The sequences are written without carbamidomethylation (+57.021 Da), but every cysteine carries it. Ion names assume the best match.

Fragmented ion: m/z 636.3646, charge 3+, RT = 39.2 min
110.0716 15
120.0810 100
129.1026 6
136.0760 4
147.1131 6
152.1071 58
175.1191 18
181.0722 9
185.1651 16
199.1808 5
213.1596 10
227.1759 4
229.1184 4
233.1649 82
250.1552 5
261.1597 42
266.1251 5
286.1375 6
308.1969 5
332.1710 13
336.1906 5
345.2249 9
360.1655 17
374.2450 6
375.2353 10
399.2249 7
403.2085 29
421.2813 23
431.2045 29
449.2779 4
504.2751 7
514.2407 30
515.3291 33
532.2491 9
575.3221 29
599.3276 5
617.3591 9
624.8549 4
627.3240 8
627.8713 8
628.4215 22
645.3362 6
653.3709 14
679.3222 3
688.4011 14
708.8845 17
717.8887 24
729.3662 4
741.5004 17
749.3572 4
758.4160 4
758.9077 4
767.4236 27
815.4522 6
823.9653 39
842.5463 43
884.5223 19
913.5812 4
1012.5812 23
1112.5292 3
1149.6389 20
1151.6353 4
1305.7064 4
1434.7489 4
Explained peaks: 175.1191 = y1+ +R, 375.2353 = y3+ +SL, 504.2751 = y4+ +E, 617.3591 = y5+ +L, 688.4011 = y6+ +A, 884.5223 = y7+ +K(cr), 1012.5812 = y8+ +Q, 1149.6389 = y9+ +H, 575.3221 = y9++, 624.8549 = y10++ +V, 653.3709 = y11++ +G, 717.8887 = y12++ +E, 767.4236 = y13++ +V, 823.9653 = y14++ +L, 261.1597 = b2+ +FL, 374.2450 = b3+ +L, 336.1906 = y6-NH3++, 708.8845 = y12-H2O++, 758.9077 = y13-NH3++, 815.4522 = y14-NH3++, 758.4160 = b13-NH3++, 233.1649 = a2+, 185.1651 = int. LV-CO, 199.1808 = int. LL-CO, 213.1596 = int. LV, 227.1759 = int. LL, 229.1184 = int. VE, 266.1251 = int. HQ, 286.1375 = int. VEG, 399.2249 = int. LVEG, 110.0716 = imm(H), 120.0810 = imm(F)
Ranking: {"FLLVEGVHQK(cr)ALESLR": 0.99}
Mods: crotonylation on K10 | Elemental formula: C88H143N23O24 | Precursor error: +2.3 ppm | Share of listed intensity explained: 58% | Cleavages seen: 13 of 15 | Source protein: D-3-phosphoglycerate dehydrogenase (serA, P0A9T2) | Residues: 13-28 | Species: Escherichia coli | Neutral mass: 1906.072 Da | Stretches of unproven order: F1-L2, S14-L15

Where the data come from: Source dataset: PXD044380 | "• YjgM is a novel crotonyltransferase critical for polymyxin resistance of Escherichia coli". The origin of the sample is Escherichia coli. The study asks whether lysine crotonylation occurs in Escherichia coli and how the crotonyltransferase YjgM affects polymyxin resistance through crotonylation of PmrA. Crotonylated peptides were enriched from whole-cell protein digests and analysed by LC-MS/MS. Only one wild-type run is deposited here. Recorded for this sample: material: whole-cell protein; genotype: wild type; extract: crotonyl-lysine peptide enrichment. The enzyme used for digestion was trypsin. Fragmentation by HCD; spectra measured on Q Exactive.